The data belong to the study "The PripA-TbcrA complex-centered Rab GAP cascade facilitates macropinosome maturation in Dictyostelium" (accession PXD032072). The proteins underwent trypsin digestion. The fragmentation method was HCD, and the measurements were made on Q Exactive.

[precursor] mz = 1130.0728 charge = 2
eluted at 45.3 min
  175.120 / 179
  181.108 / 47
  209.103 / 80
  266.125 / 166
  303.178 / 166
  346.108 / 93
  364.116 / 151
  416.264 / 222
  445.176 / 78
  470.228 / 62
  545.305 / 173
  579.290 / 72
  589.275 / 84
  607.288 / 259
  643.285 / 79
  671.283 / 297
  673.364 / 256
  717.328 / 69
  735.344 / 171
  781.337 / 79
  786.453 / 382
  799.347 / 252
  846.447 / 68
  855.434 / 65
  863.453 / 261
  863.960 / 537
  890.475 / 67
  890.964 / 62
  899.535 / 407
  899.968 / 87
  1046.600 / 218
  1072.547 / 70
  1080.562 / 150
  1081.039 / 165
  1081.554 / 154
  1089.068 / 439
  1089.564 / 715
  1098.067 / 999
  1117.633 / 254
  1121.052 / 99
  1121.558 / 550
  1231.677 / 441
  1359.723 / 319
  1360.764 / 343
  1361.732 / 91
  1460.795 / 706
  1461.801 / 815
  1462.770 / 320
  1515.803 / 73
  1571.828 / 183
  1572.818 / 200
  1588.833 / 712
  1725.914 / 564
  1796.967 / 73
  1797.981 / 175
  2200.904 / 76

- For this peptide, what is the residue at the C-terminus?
  Residue: arginine (R).

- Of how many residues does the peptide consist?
  19 residues.

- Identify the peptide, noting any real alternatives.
  ESM(ox)VAHQTQNAFLLQEIQR - very strong

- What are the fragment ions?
  y1+ = 175.120, internal AH-CO = 181.108, internal AH = 209.103, internal HQ = 266.125, y2+ = 303.178, b3-H2O+ = 346.108, b3+ = 364.116, y3+ = 416.264, b4-H2O+ = 445.176, b5-CH4SO+ = 470.228, y4+ = 545.305, b6-CH4SO+ = 607.288, a6+ = 643.285, b6+ = 671.283, y5+ = 673.364, b7-CH4SO+ = 735.344, b7-H2O+ = 781.337, y6+ = 786.453, b7+ = 799.347, y14++ = 863.453, y14++ M+1 = 863.960, y15-NH3++ = 890.475, y7+ = 899.535, y8+ = 1046.600, precursor-CH4SO++ = 1098.067, y9+ = 1117.633, precursor-H2O++ = 1121.052, precursor-NH3++ = 1121.558, y10+ = 1231.677, y11+ = 1359.723, y12+ = 1460.795, y12+ M+1 = 1461.801, y13-NH3+ = 1571.828, y13+ = 1588.833, y14+ = 1725.914, y15+ = 1796.967

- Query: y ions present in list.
  y1, y2, y3, y4, y5, y6, y7, y8, y9, y10, y11, y12, y13, y14 and y15.